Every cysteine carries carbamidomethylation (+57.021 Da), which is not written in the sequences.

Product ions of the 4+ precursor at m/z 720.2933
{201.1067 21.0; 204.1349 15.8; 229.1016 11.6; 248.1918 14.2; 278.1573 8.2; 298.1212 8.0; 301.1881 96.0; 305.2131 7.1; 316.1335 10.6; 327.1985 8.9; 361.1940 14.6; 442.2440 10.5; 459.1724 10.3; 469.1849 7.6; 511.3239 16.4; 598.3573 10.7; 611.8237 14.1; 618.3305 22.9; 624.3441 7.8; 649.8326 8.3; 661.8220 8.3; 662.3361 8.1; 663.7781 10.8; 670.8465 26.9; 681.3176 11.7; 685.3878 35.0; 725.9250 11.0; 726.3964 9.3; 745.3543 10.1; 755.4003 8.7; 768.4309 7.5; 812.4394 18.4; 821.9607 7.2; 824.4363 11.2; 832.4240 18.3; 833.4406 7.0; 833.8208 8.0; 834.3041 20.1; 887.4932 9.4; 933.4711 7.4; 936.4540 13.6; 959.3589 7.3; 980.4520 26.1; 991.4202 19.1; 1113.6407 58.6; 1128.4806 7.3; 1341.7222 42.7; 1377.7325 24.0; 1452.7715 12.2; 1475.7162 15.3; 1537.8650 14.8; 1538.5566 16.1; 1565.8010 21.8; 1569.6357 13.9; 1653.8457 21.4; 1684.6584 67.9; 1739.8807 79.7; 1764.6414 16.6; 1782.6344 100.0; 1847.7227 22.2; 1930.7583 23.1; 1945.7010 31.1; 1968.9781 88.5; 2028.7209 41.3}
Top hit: GRLDSSEMDHS(ph)ENEDYTM(ox)SSPLPGK
Certainty: 0.99
Molecular formula: C113H177N32O50PS2 | Precursor mass error: -1.0 ppm | Share of listed intensity explained: 44% | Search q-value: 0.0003 | Protein's organism: Homo sapiens | Neutral mass: 2877.144 Da | Order not fixed by the main ion series: G1-D4, S5-E7, M8-D9, S11-N13, P21-L22, G24-K25
Interpreted peaks:
ion	m/z
y2	204.13
y3	301.19
y5	511.32
y6	598.36
y7	685.39
y8	832.42
y9	933.47
b4	442.24
b7	745.35
b9	991.42
b10	1128.48
b13	1538.56
b14++	834.30
b15	1782.63
b16	1945.70
y8-CH4SO	768.43
b12-H3PO4++	663.78
b14-H3PO4	1569.64
b15-H3PO4	1684.66
b15-H2O	1764.64
b16-H3PO4	1847.72
b17-H2O	2028.72

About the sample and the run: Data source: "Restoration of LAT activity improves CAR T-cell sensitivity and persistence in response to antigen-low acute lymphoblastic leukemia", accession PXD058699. Taxonomy: Homo sapiens. Enzyme used for proteolysis: trypsin. Acquired on Q Exactive HF-X. Fragments with a clear isotope pattern were recalculated as singly charged ions.